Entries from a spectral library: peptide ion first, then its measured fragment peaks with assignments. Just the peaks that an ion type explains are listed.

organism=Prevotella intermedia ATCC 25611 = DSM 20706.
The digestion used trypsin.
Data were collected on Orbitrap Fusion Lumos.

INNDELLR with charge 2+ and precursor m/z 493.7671
86.096 Th, 100 [immonium L/I]
87.055 Th, 4 [immonium N]
88.039 Th, 3 [immonium D]
158.092 Th, 2 [y1-NH3]
175.119 Th, 23 [y1]
200.139 Th, 5 [a2]
211.107 Th, 10 [b2-NH3]
228.134 Th, 16 [b2]
229.093 Th, 4 [internal NN]
230.077 Th, 2 [internal ND]
271.176 Th, 2 [y2-NH3]
288.203 Th, 12 [y2]
359.120 Th, 2 [internal NDE]
401.287 Th, 16 [y3]
512.319 Th, 5 [y4-H2O]
530.329 Th, 25 [y4]
645.356 Th, 18 [y5]
742.373 Th, 11 [y6-NH3]
759.398 Th, 54 [y6]
856.415 Th, 25 [y7-NH3]
873.441 Th, 67 [y7]
Est. probability: 99%

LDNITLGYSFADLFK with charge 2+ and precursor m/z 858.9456
120.080 Th, 10 [immonium F]
129.102 Th, 7 [y1-H2O]
147.112 Th, 13 [y1]
197.128 Th, 11 [internal IT-H2O]
200.139 Th, 30 [internal NI-CO]
201.123 Th, 10 [a2]
215.139 Th, 12 [internal IT]
228.134 Th, 11 [internal NI]
229.118 Th, 47 [b2]
230.077 Th, 19 [internal DN]
294.181 Th, 22 [y2]
315.166 Th, 11 [a3]
325.150 Th, 8 [b3-H2O]
334.140 Th, 8 [internal FAD]
343.161 Th, 100 [b3]
407.265 Th, 19 [y3]
421.171 Th, 10 [internal SFAD]
428.250 Th, 26 [a4]
456.246 Th, 11 [b4]
522.292 Th, 20 [y4]
539.282 Th, 16 [b5-H2O]
557.294 Th, 14 [b5]
593.329 Th, 22 [y5]
740.396 Th, 17 [y6]
827.429 Th, 28 [y7]
990.492 Th, 19 [y8]
1047.513 Th, 76 [y9]
1160.596 Th, 31 [y10]
1261.645 Th, 62 [y11]
Est. probability: 99%

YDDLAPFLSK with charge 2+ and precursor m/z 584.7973
86.096 Th, 4 [immonium L/I]
129.102 Th, 3 [y1-H2O]
136.076 Th, 100 [immonium Y]
147.113 Th, 4 [y1]
201.123 Th, 5 [internal LS]
217.133 Th, 5 [internal PF-CO]
229.118 Th, 4 [internal DL]
234.145 Th, 12 [y2]
245.128 Th, 16 [internal PF]
251.103 Th, 26 [a2]
279.098 Th, 21 [b2]
300.155 Th, 2 [internal DLA]
316.166 Th, 6 [internal APF]
344.145 Th, 6 [internal DDL]
347.229 Th, 15 [y3]
358.213 Th, 14 [internal PFL]
394.125 Th, 41 [b3]
415.183 Th, 5 [internal DDLA]
429.250 Th, 4 [internal LAPF]
445.245 Th, 6 [internal PFLS]
494.297 Th, 5 [y4]
573.340 Th, 4 [y5-H2O]
591.350 Th, 64 [y5]
644.377 Th, 4 [y6-H2O]
662.388 Th, 33 [y6]
775.471 Th, 10 [y7]
890.498 Th, 24 [y8]
1005.524 Th, 17 [y9]
Est. probability: 99%